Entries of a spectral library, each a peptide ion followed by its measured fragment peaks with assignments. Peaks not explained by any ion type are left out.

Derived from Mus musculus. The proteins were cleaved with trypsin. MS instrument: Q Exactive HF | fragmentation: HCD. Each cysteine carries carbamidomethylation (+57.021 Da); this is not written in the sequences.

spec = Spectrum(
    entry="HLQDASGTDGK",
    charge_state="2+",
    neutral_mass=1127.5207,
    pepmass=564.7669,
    msms=[(110.072, 100, "imm(H)"), (129.103, 35, "y_1-H2O+"), (130.087, 12, "y_1-NH3+"), (147.113, 15, "y_1+"), (186.124, 9, "y_2-H2O+"), (204.135, 51, "y_2+"), (223.156, 74, "a_2+"), (244.093, 9, "internal QD"), (251.150, 59, "b_2+"), (319.162, 10, "y_3+"), (361.199, 17, "b_3-H2O+"), (420.211, 7, "y_4+"), (477.231, 12, "y_5+"), (494.236, 10, "b_4+"), (635.300, 15, "y_7+"), (750.325, 9, "y_8+"), (860.376, 9, "y_9-H2O+"), (861.359, 17, "y_9-NH3+"), (878.385, 14, "y_9+"), (991.470, 13, "y_10+")]
)
Match confidence: very strong

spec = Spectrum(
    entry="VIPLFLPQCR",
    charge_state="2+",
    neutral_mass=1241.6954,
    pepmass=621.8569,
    msms=[(120.081, 9, "imm(F)"), (133.043, 1, "imm(C(cam))"), (158.093, 2, "y_1-NH3+"), (175.119, 7, "y_1+"), (183.150, 71, "internal IP-CO"), (185.165, 21, "a_2+"), (198.124, 1, "internal PQ-CO"), (211.144, 60, "internal IP"), (213.160, 6, "b_2+"), (226.119, 7, "internal PQ"), (233.165, 6, "internal LF-CO"), (261.160, 5, "internal LF"), (310.212, 1, "b_3+"), (318.123, 6, "y_2-NH3+"), (324.228, 1, "internal IPL"), (335.150, 3, "y_2+"), (358.213, 36, "internal PLF"), (386.150, 4, "internal PQC"), (446.182, 1, "y_3-NH3+"), (463.209, 3, "y_3+"), (471.298, 5, "internal IPLF"), (543.235, 22, "y_4-NH3+"), (560.262, 100, "y_4+"), (656.320, 3, "y_5-NH3+"), (673.346, 30, "y_5+"), (803.388, 2, "y_6-NH3+"), (820.415, 91, "y_6+"), (933.499, 27, "y_7+"), (1013.527, 1, "y_8-NH3+"), (1030.552, 38, "y_8+")]
)
Match confidence: very strong